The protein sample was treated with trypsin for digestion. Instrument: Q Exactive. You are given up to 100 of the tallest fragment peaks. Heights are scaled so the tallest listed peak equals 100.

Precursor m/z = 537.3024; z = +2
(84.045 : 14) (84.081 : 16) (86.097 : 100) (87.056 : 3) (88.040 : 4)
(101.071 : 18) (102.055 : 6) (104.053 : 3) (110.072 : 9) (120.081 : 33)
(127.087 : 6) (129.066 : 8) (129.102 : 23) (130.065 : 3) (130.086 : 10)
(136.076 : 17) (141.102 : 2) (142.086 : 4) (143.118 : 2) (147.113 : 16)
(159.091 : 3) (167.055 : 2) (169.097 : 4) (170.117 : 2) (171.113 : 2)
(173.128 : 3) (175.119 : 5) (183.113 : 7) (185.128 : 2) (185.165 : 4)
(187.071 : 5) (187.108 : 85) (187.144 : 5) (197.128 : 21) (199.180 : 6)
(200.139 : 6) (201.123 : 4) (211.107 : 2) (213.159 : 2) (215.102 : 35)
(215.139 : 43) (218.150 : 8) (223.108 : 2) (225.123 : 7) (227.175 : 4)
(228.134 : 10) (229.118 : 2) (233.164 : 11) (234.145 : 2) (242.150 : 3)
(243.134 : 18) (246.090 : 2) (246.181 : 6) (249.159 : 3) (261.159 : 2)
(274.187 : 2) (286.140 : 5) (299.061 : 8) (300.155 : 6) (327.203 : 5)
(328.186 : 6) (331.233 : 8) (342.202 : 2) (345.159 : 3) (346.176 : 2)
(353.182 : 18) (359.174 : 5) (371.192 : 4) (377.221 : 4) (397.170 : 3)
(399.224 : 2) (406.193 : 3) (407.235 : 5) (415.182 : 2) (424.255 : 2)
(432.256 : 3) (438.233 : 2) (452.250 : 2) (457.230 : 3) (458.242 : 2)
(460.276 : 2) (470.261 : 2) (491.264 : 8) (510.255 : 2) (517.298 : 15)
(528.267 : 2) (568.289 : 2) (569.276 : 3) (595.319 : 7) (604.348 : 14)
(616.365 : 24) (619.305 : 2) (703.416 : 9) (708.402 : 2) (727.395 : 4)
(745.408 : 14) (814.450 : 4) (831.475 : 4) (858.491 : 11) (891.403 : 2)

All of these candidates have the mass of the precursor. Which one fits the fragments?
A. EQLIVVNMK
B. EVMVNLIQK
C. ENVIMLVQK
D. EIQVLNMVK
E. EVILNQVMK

D
Matched b and y ions per candidate: 4 for A, 2 for B, 1 for C, 10 for D and 4 for E.

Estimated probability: 0.99
Ion assignments:
- immonium L/I, 86.097
- a2, 215.139
- y1-H2O, 129.102
- b3-H2O, 353.182
- immonium Q, 101.071
- b2, 243.134
- immonium K-NH3, 84.081
- y1, 147.113
- immonium E-H2O, 84.045
- y5, 604.348
- y1-NH3, 130.086
- y6, 703.416
- y4, 491.264
- b2-H2O, 225.123
- a1, 102.055
- y2, 246.181
- int LNM, 359.174
- int VLN, 327.203
- y7, 831.475
- b3, 371.192
- y7-NH3, 814.450
- y3, 377.221
- immonium N, 87.056
- immonium M, 104.053
- int NMV, 345.159
- int VLNM, 458.242
- b4, 470.261
- b4-H2O, 452.250